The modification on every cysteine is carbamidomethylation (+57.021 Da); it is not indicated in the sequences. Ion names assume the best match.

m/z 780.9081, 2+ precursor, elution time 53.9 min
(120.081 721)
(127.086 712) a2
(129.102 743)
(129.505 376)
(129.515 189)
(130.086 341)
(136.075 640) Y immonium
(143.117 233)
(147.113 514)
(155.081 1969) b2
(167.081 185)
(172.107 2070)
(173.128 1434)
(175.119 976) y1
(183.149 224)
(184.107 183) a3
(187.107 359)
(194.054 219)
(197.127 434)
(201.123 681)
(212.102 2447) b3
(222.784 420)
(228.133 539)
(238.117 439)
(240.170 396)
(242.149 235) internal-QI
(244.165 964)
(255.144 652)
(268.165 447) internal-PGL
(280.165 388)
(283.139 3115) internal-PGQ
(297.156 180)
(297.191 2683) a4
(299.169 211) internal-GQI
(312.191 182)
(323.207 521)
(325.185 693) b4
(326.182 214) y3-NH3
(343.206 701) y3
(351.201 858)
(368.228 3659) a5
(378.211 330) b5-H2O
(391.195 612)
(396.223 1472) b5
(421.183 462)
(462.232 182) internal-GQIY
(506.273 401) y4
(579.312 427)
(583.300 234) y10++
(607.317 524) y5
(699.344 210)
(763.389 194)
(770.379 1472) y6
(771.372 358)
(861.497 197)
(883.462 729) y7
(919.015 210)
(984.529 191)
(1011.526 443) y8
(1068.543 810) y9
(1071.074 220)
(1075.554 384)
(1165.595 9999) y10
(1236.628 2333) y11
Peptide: GPGLAPGQIYTYPAR [tentative, 50%] / GPGLAPGQLYTYPAR [tentative, 50%]

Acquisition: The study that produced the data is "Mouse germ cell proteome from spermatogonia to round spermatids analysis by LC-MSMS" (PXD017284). The sample originates from Mus musculus. The sample: material: male germ cells; fraction: fraction 5. Enzyme: trypsin. Note that the data were acquired on Q Exactive HF with HCD fragmentation.